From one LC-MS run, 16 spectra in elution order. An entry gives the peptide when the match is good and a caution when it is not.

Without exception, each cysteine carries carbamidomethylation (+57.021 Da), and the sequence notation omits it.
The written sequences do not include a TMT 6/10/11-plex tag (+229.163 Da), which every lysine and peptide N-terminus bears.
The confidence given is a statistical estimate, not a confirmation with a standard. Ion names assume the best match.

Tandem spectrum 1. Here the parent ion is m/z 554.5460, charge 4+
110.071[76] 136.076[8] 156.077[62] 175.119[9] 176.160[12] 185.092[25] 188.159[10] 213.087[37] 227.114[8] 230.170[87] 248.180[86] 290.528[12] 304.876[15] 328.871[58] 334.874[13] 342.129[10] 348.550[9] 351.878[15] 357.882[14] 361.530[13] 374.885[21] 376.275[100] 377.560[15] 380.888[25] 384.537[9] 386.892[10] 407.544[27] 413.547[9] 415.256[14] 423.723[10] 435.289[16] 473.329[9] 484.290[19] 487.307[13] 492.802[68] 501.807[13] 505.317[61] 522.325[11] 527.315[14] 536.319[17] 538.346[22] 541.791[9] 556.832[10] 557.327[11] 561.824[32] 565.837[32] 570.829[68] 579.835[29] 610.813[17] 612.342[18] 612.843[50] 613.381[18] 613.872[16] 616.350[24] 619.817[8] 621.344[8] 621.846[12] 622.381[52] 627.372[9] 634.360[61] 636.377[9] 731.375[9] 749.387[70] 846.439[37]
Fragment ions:
230.170  tag ion
342.129  int. PDE
361.530  b5+++
376.275  y1
423.723  y5++
435.289  b4-H3PO4++
487.307  y2-H2O
492.802  b5-H3PO4++
505.317  y2
536.319  b6-H3PO4++
541.791  b5++
579.835  b7-H3PO4++
616.350  y3-H2O
619.817  b7-H2O++
634.360  y3
636.377  b8-H3PO4++
731.375  y4-H2O
749.387  y4
846.439  y5
Peptide call: RKGS(+79.97)DSSIPDEEK (prob. 98%)
Mods: phosphorylation on S4
Elemental formula: C82[13C]12H159N21[15N]3O34P
Precursor mass error: +2.1 ppm
Bond coverage: 6 of 12
Neutral mass: 2214.155 Da

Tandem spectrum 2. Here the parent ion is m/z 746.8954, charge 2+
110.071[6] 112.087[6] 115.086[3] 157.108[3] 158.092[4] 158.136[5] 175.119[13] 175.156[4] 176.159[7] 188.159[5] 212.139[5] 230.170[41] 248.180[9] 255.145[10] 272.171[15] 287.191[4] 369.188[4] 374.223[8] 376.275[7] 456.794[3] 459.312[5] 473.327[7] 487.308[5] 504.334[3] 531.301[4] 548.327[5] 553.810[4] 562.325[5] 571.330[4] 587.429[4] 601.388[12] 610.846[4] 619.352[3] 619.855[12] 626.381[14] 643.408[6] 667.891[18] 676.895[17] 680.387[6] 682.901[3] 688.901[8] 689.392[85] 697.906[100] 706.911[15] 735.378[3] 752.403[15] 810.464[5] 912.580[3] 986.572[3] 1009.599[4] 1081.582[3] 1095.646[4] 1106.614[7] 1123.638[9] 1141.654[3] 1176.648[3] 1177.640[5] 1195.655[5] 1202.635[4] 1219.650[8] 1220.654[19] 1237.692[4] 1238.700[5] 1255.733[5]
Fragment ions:
112.087  imm. R-NH3
157.108  y1-H2O
158.092  y1-NH3
175.119  y1
230.170  tag ion
255.145  y2-NH3
272.171  y2
287.191  b1
369.188  y3-NH3
374.223  b2
459.312  a3
487.308  b3
562.325  b9-H3PO4++
610.846  b10-H3PO4++
626.381  b4-NH3
643.408  b4
697.906  precursor-H3PO4++
752.403  y7-H3PO4
810.464  b6-NH3
1009.599  b8-H3PO4
1123.638  b9-H3PO4
Peptide call: GSIRPSIS(+79.97)NPR (prob. 80%); GSIRPS(+79.97)ISNPR (prob. 20%)
Too few site-determining ions to place the modification firmly.
Neutral mass: 1491.776 Da

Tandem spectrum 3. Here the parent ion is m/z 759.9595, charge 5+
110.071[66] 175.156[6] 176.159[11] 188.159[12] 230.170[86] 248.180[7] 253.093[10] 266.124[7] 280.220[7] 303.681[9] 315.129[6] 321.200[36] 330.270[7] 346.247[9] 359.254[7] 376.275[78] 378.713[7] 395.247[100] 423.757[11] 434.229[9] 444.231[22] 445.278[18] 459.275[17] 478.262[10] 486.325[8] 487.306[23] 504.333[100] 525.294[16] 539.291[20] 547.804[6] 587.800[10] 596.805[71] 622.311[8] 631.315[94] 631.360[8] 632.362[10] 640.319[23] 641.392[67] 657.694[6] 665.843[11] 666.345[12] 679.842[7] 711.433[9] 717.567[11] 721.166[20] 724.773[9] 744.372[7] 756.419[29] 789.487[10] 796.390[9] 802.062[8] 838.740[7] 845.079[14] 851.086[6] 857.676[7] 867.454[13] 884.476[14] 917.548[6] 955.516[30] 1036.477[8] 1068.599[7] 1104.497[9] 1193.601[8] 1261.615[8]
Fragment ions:
110.071  imm. H
230.170  tag ion
253.093  int. DH
266.124  int. HQ
315.129  int. AQD
321.200  y3++
376.275  y1
378.713  y4++
395.247  b3++
423.757  b4++
434.229  y5-NH3++
459.275  b5++
478.262  y6++
486.325  y2-H2O
487.306  y2-NH3
504.333  y2
539.291  b6++
587.800  b7-H2O++
596.805  b7++
631.315  b8-H3PO4++
641.392  y3
657.694  y13+++
679.842  b9-H3PO4++
756.419  y4
789.487  b3
867.454  y5-NH3
884.476  y5
917.548  b5
955.516  y6
1068.599  y7
1261.615  b8-H3PO4
Peptide call: KSDGACDS(+79.97)PSS(+79.97)DKENSSQIAQDHQK (prob. 30%); KSDGACDS(+79.97)PSSDKENS(+79.97)SQIAQDHQK (prob. 20%); KSDGACDS(+79.97)PSSDKENSS(+79.97)QIAQDHQK (prob. 20%); KSDGACDS(+79.97)PS(+79.97)SDKENSSQIAQDHQK (prob. 20%)
Too few site-determining ions to place the modification firmly.
Neutral mass: 3794.761 Da

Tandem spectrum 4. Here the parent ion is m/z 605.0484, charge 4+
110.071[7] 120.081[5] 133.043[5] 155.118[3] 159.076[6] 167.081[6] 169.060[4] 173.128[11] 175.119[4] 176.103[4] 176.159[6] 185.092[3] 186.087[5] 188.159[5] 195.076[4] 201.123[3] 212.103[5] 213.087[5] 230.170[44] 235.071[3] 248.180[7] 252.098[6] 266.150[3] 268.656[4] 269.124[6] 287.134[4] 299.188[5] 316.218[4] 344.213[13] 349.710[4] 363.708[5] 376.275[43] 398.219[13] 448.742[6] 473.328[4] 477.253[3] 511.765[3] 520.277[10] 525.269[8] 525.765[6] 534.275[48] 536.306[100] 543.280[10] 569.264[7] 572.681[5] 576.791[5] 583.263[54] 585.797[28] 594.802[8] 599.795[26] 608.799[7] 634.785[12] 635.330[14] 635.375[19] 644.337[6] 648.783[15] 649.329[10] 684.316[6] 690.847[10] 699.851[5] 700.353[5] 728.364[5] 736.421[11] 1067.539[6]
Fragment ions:
133.043  imm. C(cam)
159.076  int. TG
173.128  int. VT-CO
186.087  int. GQ
201.123  int. VT
230.170  tag ion
268.656  y2++
269.124  int. TGQ-H2O
287.134  int. TGQ
299.188  b3++
316.218  a1
344.213  b1
363.708  b4++
376.275  y1
398.219  b5-H3PO4++
448.742  b6-H3PO4++
477.253  b7-H3PO4++
534.275  b8-H3PO4++
536.306  y2
583.263  b8++
599.795  b9-H3PO4++
635.375  y3
648.783  b9++
649.329  b10-H3PO4++
699.851  b11-H3PO4++
700.353  b11-H3PO4++ isotope
728.364  b12-H3PO4++
736.421  y4
1067.539  b8-H3PO4
Peptide call: NPRES(+79.97)TGNMVTGQTVCK (prob. 95%)
Mods: phosphorylation on S5
Elemental formula: C90[13C]8H168N27[15N]2O35PS2
Precursor mass error: -0.0 ppm
Bond coverage: 9 of 16
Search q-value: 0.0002
Neutral mass: 2416.164 Da

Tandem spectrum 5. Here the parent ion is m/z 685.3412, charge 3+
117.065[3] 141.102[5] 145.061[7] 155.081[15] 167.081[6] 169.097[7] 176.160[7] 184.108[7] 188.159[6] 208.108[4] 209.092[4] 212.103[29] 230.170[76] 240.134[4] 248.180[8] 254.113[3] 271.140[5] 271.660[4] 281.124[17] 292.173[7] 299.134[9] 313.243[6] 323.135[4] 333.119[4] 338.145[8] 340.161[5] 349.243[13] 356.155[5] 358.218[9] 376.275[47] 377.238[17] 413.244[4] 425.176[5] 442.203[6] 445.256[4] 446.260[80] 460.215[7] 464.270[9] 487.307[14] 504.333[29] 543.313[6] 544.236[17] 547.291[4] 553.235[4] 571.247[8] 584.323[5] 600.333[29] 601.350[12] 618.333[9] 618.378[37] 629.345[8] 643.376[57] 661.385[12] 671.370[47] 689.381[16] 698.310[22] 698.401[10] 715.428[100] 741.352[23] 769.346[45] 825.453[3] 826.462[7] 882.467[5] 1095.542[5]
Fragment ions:
117.065  int. GS-CO
141.102  int. AP-CO
145.061  int. GS
155.081  int. PG
169.097  int. AP
184.108  int. PN-CO
212.103  int. PN
230.170  tag ion
299.134  int. PGGS
340.161  int. QPN
349.243  a1
356.155  int. PGGSG
358.218  y4++
376.275  y1
377.238  b1
446.260  b2-H3PO4
487.307  y2-NH3
504.333  y2
543.313  b3-H3PO4
544.236  b2
600.333  b4-H3PO4
601.350  y3-NH3
618.378  y3
671.370  b5-H3PO4
698.310  b4
698.401  y4-NH3
715.428  y4
741.352  a5
769.346  b5
826.462  y5-NH3
882.467  b8-H3PO4
Peptide call: FS(+79.97)PGAPGGSGSQPNQK (prob. 99%)
Mods: phosphorylation on S2
Elemental formula: C80[13C]8H139N22[15N]2O30P
Precursor mass error: -0.9 ppm
Bond coverage: 8 of 15
Neutral mass: 2053.002 Da

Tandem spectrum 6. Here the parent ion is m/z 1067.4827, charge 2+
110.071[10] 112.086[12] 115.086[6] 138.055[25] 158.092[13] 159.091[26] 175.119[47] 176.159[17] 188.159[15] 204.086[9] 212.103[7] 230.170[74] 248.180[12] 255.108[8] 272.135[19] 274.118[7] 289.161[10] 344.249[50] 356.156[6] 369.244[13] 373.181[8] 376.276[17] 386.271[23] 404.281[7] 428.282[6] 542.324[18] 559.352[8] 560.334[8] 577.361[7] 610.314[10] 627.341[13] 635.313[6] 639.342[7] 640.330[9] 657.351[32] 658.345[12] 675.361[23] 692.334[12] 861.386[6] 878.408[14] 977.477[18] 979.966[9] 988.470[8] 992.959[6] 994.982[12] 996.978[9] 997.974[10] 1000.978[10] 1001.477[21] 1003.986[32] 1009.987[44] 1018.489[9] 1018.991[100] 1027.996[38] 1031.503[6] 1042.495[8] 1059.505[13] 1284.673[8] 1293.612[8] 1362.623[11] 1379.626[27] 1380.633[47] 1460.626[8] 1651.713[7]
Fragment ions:
112.086  imm. R-NH3
158.092  y1-NH3
159.091  imm. W
175.119  y1
230.170  tag ion
272.135  y2-NH3
289.161  y2
373.181  y3-NH3
386.271  b1
542.324  b3-H2O
560.334  b3
635.313  y6
657.351  b4-H2O
675.361  b4
692.334  y7
861.386  y8-NH3
878.408  y8
977.477  y9
1018.489  precursor-H3PO4++
1059.505  b7-H3PO4
Peptide call: RSSDS(+79.97)WEVWGSASTNR (prob. 45%); RSS(+79.97)DSWEVWGSASTNR (prob. 35%); RS(+79.97)SDSWEVWGSASTNR (prob. 15%)
Too few site-determining ions to place the modification firmly.
Neutral mass: 2132.951 Da

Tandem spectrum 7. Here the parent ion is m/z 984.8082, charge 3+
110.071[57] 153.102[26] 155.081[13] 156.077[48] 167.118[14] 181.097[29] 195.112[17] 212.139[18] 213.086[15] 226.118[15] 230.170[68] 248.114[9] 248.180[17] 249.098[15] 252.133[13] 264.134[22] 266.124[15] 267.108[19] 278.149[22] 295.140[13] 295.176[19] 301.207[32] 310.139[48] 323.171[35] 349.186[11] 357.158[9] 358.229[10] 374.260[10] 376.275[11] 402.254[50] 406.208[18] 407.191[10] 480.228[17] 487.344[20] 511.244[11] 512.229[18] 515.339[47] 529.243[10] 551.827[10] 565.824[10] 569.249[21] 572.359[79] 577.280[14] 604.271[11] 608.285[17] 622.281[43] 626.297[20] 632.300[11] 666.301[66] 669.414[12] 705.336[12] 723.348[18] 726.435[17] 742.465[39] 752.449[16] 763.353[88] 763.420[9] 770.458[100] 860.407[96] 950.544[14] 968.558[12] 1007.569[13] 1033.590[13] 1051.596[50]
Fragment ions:
110.071  imm. H
155.081  int. GP
156.077  y1
167.118  int. PP-CO
195.112  int. PP
213.086  int. PD
226.118  int. PQ
230.170  tag ion
252.133  int. PPG
266.124  y2-H2O
267.108  y2-NH3
301.207  b1
310.139  int. PPD
323.171  int. PPQ
349.186  int. PPPG
357.158  int. PMQ
374.260  a2
402.254  b2
407.191  int. PPDP
480.228  int. PPGPM
487.344  a3
512.229  y4
515.339  b3
529.243  y10-H2O++
569.249  y5
572.359  b4
577.280  int. PPPGPM
608.285  int. PPGPMQ
622.281  int. PPDPSQ
632.300  int. PPQPPD
666.301  y6
669.414  b5
742.465  a6
752.449  b6-H2O
763.353  y7
770.458  b6
860.407  y8
950.544  b8-H2O
968.558  b8
1051.596  b9-H3PO4
Peptide call: ATLGPTPTT(+79.97)PPQPPDPSQPPPGPMQH (prob. 80%); ATLGPTPTTPPQPPDPS(+79.97)QPPPGPMQH (prob. 10%)
Too few site-determining ions to place the modification firmly.
Neutral mass: 2951.403 Da

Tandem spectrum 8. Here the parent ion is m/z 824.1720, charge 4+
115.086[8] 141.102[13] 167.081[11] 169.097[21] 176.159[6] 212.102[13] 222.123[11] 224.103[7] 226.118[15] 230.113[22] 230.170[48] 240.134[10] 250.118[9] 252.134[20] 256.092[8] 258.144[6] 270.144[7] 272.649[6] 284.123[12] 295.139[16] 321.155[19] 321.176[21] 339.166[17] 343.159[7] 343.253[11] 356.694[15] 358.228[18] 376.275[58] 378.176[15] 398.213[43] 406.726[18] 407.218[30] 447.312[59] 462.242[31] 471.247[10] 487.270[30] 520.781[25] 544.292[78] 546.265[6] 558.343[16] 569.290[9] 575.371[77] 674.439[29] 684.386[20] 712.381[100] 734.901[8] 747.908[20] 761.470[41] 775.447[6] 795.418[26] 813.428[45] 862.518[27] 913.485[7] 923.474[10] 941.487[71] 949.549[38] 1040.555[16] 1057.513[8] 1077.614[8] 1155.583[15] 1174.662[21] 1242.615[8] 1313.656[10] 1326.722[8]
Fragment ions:
141.102  int. PA-CO
169.097  int. PA
212.102  int. TQ-H2O
226.118  int. PQ
230.113  int. TQ
230.170  tag ion
240.134  int. SAV-H2O
252.134  int. PAT-H2O
258.144  int. SAV
270.144  int. PAT
284.123  int. EGP
343.159  int. QVD
358.228  b1
376.275  y1
447.312  y2
487.270  b2
544.292  b3
558.343  y3-NH3
575.371  y3
674.439  y4
684.386  a5
712.381  b5
761.470  y5
795.418  b6-H2O
813.428  b6
862.518  y6
923.474  b7-H2O
941.487  b7
949.549  y7
1040.555  b8
1077.614  y8
1155.583  b9
1174.662  y9
1242.615  b10
1313.656  b11
Peptide call: QEGPATQVDSAVGTLPATS(+79.97)PQSTSVQAK (prob. 65%); QEGPATQVDSAVGT(+79.97)LPATSPQSTSVQAK (prob. 20%); QEGPATQVDSAVGTLPAT(+79.97)SPQSTSVQAK (prob. 10%)
Too few site-determining ions to place the modification firmly.
Neutral mass: 3292.659 Da

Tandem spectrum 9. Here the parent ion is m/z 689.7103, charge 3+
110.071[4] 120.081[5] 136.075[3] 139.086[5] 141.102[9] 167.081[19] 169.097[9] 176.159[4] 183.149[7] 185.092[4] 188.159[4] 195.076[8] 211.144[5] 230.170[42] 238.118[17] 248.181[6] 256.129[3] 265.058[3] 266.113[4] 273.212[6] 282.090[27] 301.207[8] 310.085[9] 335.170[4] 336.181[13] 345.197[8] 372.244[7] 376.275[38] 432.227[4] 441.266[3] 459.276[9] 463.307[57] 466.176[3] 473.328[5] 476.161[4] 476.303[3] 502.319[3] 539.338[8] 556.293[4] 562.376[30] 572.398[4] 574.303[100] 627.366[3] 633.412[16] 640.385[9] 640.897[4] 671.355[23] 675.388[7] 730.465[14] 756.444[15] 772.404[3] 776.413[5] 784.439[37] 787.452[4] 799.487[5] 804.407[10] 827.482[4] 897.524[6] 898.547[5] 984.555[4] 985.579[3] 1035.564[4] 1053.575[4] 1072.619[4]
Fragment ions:
141.102  int. PA-CO
169.097  int. PA
183.149  int. PL-CO
211.144  int. PL
230.170  tag ion
265.058  int. S(+79.97)P
273.212  a1
301.207  b1
372.244  b2
376.275  y1
441.266  b3-H2O
459.276  b3
463.307  y2
556.293  b4-H2O
562.376  y3
574.303  b4
633.412  y4
671.355  b5
730.465  y5
756.444  a6
784.439  b6
799.487  y6-H3PO4
897.524  b7
898.547  y7-H3PO4
984.555  b8
985.579  y8-H3PO4
1053.575  b9-H2O
1072.619  y9-H3PO4
Peptide call: AASDPLLSSVS(+79.97)PAVSK (prob. 98%)
Mods: phosphorylation on S11
Elemental formula: C82[13C]8H154N19[15N]2O31P
Precursor mass error: +1.2 ppm
Bond coverage: 13 of 15
Neutral mass: 2066.109 Da

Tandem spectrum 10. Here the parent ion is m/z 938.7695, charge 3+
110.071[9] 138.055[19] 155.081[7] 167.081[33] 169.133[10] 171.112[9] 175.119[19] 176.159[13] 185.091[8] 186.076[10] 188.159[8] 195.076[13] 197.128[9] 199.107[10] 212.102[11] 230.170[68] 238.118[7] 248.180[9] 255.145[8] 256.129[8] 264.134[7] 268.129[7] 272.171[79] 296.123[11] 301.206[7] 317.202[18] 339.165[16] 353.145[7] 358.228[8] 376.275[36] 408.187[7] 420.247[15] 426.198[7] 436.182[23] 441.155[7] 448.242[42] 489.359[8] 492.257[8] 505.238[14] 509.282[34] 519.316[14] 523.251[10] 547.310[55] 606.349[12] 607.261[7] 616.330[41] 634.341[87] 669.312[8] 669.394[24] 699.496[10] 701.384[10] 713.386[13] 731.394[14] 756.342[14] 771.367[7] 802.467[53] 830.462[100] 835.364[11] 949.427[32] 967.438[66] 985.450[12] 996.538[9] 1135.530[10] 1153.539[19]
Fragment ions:
167.081  int. SP-H2O
169.133  int. PV-CO
171.112  int. PT-CO
175.119  y1
185.091  int. SP
197.128  int. PV
199.107  int. PT
212.102  int. PN
230.170  tag ion
238.118  int. PTG-H2O
255.145  y2-NH3
256.129  int. PTG
272.171  y2
317.202  b1
420.247  a2
448.242  b2
509.282  y5-H3PO4
519.316  a3
547.310  b3
606.349  a4
607.261  y5
616.330  b4-H2O
634.341  b4
669.312  y6-H3PO4
713.386  b5-H2O
731.394  b5
756.342  y7-H3PO4
802.467  a6
830.462  b6
967.438  y9-H3PO4
996.538  b8-H3PO4
1153.539  y11-H3PO4
Peptide call: SMVSPVPS(+79.97)PTGTISVPNSCPAS(+79.97)PR (prob. 85%); SMVSPVPSPTGT(+79.97)ISVPNSCPAS(+79.97)PR (prob. 5%); SMVSPVPSPT(+79.97)GTISVPNSCPAS(+79.97)PR (prob. 5%)
Too few site-determining ions to place the modification firmly.
Mods: phosphorylation on S8 and phosphorylation on S22
Elemental formula: C110[13C]4H191N30[15N]O43P2S2
Precursor mass error: +4.7 ppm
Bond coverage: 9 of 23
Neutral mass: 2813.287 Da

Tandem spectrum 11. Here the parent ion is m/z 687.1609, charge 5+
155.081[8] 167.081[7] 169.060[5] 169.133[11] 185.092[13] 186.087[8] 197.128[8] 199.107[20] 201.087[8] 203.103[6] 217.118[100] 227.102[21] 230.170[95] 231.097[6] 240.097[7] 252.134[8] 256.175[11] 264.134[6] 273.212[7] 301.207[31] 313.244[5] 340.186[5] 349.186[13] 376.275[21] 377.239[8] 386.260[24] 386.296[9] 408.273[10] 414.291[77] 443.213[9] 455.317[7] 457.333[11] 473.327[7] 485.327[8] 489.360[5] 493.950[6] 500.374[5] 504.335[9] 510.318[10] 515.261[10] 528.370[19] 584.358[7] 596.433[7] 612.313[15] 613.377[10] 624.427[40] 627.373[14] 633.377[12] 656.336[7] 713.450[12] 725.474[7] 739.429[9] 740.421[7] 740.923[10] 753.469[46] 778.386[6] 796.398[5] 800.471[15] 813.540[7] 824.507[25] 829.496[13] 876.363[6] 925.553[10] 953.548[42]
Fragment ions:
155.081  int. PG
167.081  int. PS-H2O
185.092  int. PS
186.087  int. GQ
199.107  y2-H2O
201.087  int. EA
203.103  int. TT
217.118  y2
227.102  int. EP
230.170  tag ion
231.097  int. TE
252.134  int. PPG
273.212  a1
301.207  b1
340.186  int. PLE
349.186  int. PPPG
386.296  a2
414.291  b2
443.213  y4
455.317  int. KP
457.333  int. VK
528.370  int. AVK
584.358  int. KPE
596.433  a4
624.427  b4
725.474  a5
753.469  b5
800.471  y5
824.507  b6
925.553  a7
953.548  b7
Peptide call: ALPLEAEPPPGPPS(+79.97)PSVTTEGQAVKPEPT (prob. 55%); ALPLEAEPPPGPPSPS(+79.97)VTTEGQAVKPEPT (prob. 15%); ALPLEAEPPPGPPSPSVT(+79.97)TEGQAVKPEPT (prob. 10%); ALPLEAEPPPGPPSPSVTT(+79.97)EGQAVKPEPT (prob. 10%)
Too few site-determining ions to place the modification firmly.
Neutral mass: 3430.768 Da

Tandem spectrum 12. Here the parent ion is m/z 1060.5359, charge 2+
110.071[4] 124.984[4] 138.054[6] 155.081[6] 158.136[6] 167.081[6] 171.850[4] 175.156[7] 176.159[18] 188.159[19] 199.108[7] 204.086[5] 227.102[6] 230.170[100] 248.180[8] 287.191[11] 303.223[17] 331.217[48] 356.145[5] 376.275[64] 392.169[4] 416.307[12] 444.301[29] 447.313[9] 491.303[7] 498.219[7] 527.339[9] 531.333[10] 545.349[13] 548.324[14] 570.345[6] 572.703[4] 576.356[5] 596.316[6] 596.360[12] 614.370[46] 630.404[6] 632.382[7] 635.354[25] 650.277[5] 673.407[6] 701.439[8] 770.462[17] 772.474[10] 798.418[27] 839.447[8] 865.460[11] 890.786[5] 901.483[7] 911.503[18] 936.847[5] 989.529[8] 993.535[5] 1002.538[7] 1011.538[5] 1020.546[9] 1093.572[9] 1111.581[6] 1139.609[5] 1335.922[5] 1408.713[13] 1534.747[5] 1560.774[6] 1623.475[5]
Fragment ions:
155.081  int. PG
230.170  tag ion
303.223  a1
331.217  b1
376.275  y1
416.307  a2
444.301  b2
491.303  y2
498.219  int. PGDLD
527.339  b3-H2O
545.349  b3
548.324  y3
614.370  b4-H3PO4
635.354  y4
798.418  y5
911.503  y6
1011.538  precursor-H3PO4++
1111.581  b9-H3PO4
1139.609  y8
1408.713  y11
Peptide call: TLTS(+79.97)PGDLDIYSGDK (prob. 99%)
Mods: phosphorylation on S4
Elemental formula: C84[13C]8H149N18[15N]2O34P
Precursor mass error: +3.8 ppm
Bond coverage: 11 of 14
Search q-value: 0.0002
Neutral mass: 2119.057 Da

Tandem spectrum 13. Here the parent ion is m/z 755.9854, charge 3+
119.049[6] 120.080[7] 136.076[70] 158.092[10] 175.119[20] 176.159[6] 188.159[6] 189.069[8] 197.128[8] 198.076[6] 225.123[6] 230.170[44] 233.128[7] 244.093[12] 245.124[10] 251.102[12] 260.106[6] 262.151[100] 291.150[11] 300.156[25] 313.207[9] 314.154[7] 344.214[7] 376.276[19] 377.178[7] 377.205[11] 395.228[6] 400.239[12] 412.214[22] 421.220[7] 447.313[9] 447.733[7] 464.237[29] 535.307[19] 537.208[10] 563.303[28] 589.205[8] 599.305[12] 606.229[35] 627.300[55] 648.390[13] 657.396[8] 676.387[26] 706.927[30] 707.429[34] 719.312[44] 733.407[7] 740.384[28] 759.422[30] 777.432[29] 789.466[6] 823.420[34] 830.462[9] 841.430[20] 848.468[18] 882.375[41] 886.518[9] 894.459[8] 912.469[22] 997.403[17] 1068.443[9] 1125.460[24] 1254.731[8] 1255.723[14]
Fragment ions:
136.076  imm. Y
158.092  y1-NH3
175.119  y1
189.069  int. MG
230.170  tag ion
244.093  int. GAD
245.124  y2-NH3
251.102  int. SY
260.106  int. AMG
262.151  y2
377.178  y3
377.205  b1
400.239  b2-CH4SO
464.237  b2
537.208  y4
563.303  b3-CH4SO
599.305  a3
606.229  y5-H3PO4
627.300  b3
676.387  b4-CH4SO
719.312  y6-H3PO4
740.384  b4
777.432  b5-CH4SO
823.420  b5-H2O
841.430  b5
848.468  b6-CH4SO
882.375  y7-H3PO4
894.459  b6-H2O
912.469  b6
997.403  y8-H3PO4
1068.443  y9-H3PO4
1125.460  y10-H3PO4
Peptide call: M(+15.99)SYLTAMGADYLS(+79.97)CDSR (prob. 99%)
Mods: oxidation on M1 and phosphorylation on S13
Elemental formula: C88[13C]4H146N22[15N]O35PS3
Precursor mass error: -0.5 ppm
Bond coverage: 10 of 16
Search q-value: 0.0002
Neutral mass: 2264.934 Da

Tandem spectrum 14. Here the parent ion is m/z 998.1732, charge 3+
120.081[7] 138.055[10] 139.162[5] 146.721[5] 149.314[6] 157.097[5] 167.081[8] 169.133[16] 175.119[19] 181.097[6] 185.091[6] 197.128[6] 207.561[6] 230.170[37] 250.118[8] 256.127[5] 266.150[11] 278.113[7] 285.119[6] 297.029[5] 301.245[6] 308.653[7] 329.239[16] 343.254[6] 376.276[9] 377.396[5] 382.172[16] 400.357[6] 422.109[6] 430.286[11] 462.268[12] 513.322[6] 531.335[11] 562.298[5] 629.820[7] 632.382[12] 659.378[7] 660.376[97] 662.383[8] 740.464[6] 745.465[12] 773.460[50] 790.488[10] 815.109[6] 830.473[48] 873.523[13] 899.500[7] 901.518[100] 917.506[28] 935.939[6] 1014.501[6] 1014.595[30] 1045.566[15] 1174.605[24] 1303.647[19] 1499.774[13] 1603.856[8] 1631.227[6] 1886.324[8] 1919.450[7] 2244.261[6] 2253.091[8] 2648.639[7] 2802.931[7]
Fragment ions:
157.097  int. PS-CO
167.081  int. PS-H2O
169.133  int. PV-CO
175.119  y1
185.091  int. PS
197.128  int. PV
230.170  tag ion
256.127  int. SPA
301.245  a1
329.239  b1
430.286  b2
462.268  y4
513.322  b3-H2O
531.335  b3
632.382  a4
660.376  b4
662.383  y6
745.465  a5
773.460  b5
830.473  y8
873.523  a6
899.500  y9-H2O
901.518  b6
917.506  y9
1014.595  b7
1045.566  y10
1174.605  y11
1303.647  y12
1499.774  y14
Peptide call: VTTEIQLPSQS(+79.97)PVEEQSPASLSSLR (prob. 75%); VTTEIQLPS(+79.97)QSPVEEQSPASLSSLR (prob. 25%)
Too few site-determining ions to place the modification firmly.
Neutral mass: 2991.498 Da

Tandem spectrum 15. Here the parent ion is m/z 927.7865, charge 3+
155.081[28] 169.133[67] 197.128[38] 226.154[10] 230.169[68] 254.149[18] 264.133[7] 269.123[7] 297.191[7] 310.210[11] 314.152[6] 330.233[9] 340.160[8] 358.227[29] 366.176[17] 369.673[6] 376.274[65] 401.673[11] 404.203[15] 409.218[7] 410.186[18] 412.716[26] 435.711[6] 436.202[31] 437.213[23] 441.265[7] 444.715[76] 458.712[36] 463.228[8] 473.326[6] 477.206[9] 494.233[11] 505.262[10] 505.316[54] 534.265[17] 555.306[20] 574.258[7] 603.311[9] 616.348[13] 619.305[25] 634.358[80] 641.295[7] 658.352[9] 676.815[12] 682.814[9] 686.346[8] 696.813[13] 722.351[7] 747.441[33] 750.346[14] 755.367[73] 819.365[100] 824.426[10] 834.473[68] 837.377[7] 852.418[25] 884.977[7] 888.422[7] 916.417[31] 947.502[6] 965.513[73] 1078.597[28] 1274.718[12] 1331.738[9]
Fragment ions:
155.081  int. PG
169.133  int. PV-CO
197.128  int. PV
230.169  tag ion
254.149  int. GPV
269.123  int. PGN
310.210  int. PVI
330.233  a1
340.160  int. PGNA
358.227  b1
366.176  int. PPGN
376.274  y1
437.213  int. PPGNA
441.265  b2-CH4SO
463.228  int. PPPGN
494.233  int. PPGNAG
505.262  b2
505.316  y2
534.265  int. PPPGNA
555.306  b3-CH4SO
616.348  y3-H2O
619.305  b3
634.358  y3
686.346  b4-CH4SO
722.351  a4
747.441  y4
750.346  b4
819.365  b5-H3PO4
834.473  y5
916.417  b6-H3PO4
947.502  y6-H2O
965.513  y6
1078.597  y7
1274.718  y9
1331.738  y10
Peptide call: QM(+15.99)NMS(+79.97)PPPGNAGPVIMSIEEK (prob. 95%)
Mods: oxidation on M2 and phosphorylation on S5
Elemental formula: C110[13C]8H196N27[15N]2O39PS3
Precursor mass error: +0.8 ppm
Bond coverage: 13 of 20
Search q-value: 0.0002
Neutral mass: 2780.338 Da

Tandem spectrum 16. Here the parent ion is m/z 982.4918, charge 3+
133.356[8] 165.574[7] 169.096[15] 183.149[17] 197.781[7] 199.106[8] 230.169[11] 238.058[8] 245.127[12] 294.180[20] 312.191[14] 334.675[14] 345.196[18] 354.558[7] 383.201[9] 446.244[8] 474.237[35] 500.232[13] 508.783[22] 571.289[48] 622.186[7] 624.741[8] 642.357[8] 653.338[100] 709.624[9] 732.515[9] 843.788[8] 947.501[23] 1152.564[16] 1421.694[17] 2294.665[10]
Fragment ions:
169.096  int. PA
199.106  int. TP
230.169  tag ion
245.127  y2-NH3
294.180  int. PLT-H2O
312.191  int. PLT
345.196  b1
446.244  a2
474.237  b2
500.232  int. PSSLD
571.289  b3
653.338  y5
947.501  b7-H3PO4
1152.564  y10
1421.694  y13
Peptide call: DEPPPLS(+79.97)PAPLTPATPSSLDPFFSR (prob. 80%); DEPPPLSPAPLT(+79.97)PATPSSLDPFFSR (prob. 10%)
Too few site-determining ions to place the modification firmly.
Neutral mass: 2944.454 Da

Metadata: The material is from Homo sapiens. Recorded for this sample: material: biliary tract cancer cells; strain: KKU-213; time: 30 min; extract: Fe(III)-IMAC phosphopeptide enrichment. Enzyme: trypsin. MS used: Q Exactive.